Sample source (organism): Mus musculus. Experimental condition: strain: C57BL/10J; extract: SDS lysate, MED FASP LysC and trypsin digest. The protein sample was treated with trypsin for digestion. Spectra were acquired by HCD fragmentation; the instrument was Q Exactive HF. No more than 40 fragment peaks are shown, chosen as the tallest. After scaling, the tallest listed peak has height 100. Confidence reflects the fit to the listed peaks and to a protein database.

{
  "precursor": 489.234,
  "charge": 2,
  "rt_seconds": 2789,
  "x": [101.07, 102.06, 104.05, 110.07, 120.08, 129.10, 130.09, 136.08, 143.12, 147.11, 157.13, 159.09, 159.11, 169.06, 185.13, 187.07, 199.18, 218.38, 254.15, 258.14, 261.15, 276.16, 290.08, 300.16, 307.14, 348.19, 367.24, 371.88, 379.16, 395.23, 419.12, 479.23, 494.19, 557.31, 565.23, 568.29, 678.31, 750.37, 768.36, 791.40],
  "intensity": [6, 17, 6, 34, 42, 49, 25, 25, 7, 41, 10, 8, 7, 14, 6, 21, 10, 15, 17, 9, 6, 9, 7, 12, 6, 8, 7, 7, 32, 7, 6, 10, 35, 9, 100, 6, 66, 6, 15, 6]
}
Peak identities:
m/z 102.06: a1
m/z 129.10: y1-H2O
m/z 130.09: y1-NH3
m/z 147.11: y1
m/z 157.13: internal LA-CO
m/z 169.06: b2-H2O
m/z 185.13: internal LA
m/z 187.07: b2
m/z 258.14: y2-H2O
m/z 276.16: y2
m/z 290.08: internal ADC
m/z 300.16: b3
m/z 379.16: y3
m/z 395.23: b4-H2O
m/z 419.12: internal ADCE
m/z 494.19: y4
m/z 565.23: y5
m/z 678.31: y6
m/z 791.40: y7
Peptide: EGILADCEK (99%)
Calculated mass: 976.4535 Da | Share of listed intensity explained: 64% | Protein: Solute carrier family 7 member 14 (Slc7a14, Q8BXR1) | Location: 453-461 | Neutral mass: 976.453 Da